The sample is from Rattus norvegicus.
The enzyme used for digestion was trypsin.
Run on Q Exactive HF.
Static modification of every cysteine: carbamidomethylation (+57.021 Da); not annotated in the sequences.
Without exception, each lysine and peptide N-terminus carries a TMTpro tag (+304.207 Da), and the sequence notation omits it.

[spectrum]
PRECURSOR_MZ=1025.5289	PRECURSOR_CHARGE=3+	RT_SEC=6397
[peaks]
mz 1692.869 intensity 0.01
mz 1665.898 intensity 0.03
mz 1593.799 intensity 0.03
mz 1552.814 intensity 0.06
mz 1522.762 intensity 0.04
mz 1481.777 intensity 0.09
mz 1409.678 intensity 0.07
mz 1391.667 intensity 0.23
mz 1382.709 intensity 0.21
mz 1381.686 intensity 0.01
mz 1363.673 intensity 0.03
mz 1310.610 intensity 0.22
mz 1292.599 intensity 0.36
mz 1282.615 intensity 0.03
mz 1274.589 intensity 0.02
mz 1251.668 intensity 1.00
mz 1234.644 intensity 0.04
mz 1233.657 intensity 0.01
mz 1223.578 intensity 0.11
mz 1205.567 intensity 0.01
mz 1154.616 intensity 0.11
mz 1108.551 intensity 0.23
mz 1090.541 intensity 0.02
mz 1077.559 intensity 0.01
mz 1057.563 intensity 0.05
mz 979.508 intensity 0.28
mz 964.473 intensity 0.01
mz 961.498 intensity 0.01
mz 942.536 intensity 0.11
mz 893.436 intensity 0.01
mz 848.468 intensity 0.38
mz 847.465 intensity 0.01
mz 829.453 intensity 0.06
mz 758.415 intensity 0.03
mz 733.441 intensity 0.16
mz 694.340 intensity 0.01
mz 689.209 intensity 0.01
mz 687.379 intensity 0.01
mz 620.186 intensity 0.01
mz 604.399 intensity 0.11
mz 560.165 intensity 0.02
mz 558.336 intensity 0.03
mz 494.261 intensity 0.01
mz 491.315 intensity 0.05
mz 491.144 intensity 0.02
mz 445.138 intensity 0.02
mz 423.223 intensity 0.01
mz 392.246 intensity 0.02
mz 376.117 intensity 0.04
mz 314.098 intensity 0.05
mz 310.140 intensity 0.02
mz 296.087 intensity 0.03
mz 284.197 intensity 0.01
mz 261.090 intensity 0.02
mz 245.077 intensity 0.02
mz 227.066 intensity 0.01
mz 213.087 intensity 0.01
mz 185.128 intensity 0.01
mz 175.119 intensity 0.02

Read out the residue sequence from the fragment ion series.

The neutral mass calculated from the precursor m/z 1025.5289 and charge 3+ is 3073.565 Da.

The y series is read from the C-terminus and starts from water plus a proton (19.018):
y1 175.119: +156.101 = R
y 558.336: +383.217 = an unresolved gap
y 687.379: +129.043 = E
y 758.415: +71.036 = A
y 829.453: +71.038 = A
y 942.536: +113.083 = L/I
y 1057.563: +115.027 = D
y 1154.616: +97.053 = P
y 1251.668: +97.052 = P
y 1382.709: +131.041 = M
y 1481.777: +99.068 = V
y 1552.814: +71.037 = A
y 1665.898: +113.084 = L/I
MH+ minus the last y ion: 1408.67 = an unresolved gap

b series read N-terminus first; origin at a proton (1.007):
b1 392.246: +391.239 = S with the terminal +304.21
b2 491.315: +99.069 = V
b3 604.399: +113.084 = L/I
b4 733.441: +129.042 = E
b5 848.468: +115.027 = D
b6 979.508: +131.040 = M
b7 1108.551: +129.043 = E
b8 1223.578: +115.027 = D
b9 1310.610: +87.032 = S
b10 1409.678: +99.068 = V
b11 1522.762: +113.084 = L/I
b12 1593.799: +71.037 = A
b13 1692.869: +99.070 = V

So far the sequence reads SVLEDMEDSVLAVMPPDLAAE(383.217 Da)R, with masses in place of the unread parts. L stands for leucine or isoleucine, which have the same mass.

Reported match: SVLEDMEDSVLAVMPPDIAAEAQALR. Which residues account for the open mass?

- AQAL: calculated 383.217, observed 383.217
Its calculated mass is 3073.564 Da, and the precursor gives 3073.565.

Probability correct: 0.99
Ion assignments:
175.119	y1
558.336	y5
687.379	y6
758.415	y7
829.453	y8
942.536	y9
1057.563	y10
1154.616	y11
1251.668	y12
1382.709	y13
1481.777	y14
1552.814	y15
1665.898	y16
392.246	b1
491.315	b2
604.399	b3
733.441	b4
848.468	b5
979.508	b6
1108.551	b7
1223.578	b8
1310.610	b9
1409.678	b10
1522.762	b11
1593.799	b12
1692.869	b13
1233.657	y12-18
1234.644	y12-17
961.498	b6-18
1090.541	b7-18
1205.567	b8-18
1292.599	b9-18
1391.667	b10-18
1282.615	a9
1381.686	a10
185.128	int LA
213.087	int PD
227.066	int ED-18
245.077	int ED
261.090	int ME
284.197	int VLA
310.140	int PPD
376.117	int EDM
423.223	int PPDI
491.144	int DMED
494.261	int PPDIA